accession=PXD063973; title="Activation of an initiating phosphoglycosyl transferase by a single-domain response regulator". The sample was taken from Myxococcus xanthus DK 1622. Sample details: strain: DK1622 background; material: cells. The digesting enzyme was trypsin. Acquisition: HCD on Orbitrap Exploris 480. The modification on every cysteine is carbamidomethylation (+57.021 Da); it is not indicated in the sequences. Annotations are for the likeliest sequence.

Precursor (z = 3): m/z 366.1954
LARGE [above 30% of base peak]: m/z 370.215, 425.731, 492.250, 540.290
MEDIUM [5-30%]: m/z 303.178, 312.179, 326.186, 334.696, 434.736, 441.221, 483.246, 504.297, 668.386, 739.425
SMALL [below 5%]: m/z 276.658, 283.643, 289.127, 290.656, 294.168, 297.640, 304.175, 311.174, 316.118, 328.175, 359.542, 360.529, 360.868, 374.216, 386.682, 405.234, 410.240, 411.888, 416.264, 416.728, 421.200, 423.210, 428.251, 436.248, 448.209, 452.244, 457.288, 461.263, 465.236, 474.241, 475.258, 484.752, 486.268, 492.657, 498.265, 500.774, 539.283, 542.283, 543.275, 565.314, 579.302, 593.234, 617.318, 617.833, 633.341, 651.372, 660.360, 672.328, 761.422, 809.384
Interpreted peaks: 312.179 (y2), 441.221 (y3), 540.290 (y4), 668.386 (y5), 334.696 (y5++), 739.425 (y6), 370.215 (y6++), 434.736 (y7++), 492.250 (y8++), 294.168 (y2-H2O), 423.210 (y3-H2O), 326.186 (y5-NH3++), 425.731 (y7-H2O++), 483.246 (y8-H2O++), 539.283 (b5-H2O), 428.251 (int. EAKV)
Putative IDs: {"LDEAKVEHR": "almost certain, 99%"}
PTMs: none
Elemental formula: C46H77N15O16
Precursor error: -2.6 ppm
Explained intensity: 74%
Bond coverage: 7 of 8
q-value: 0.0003
Species: Myxococcus xanthus
Specificity: one end was not made by the enzyme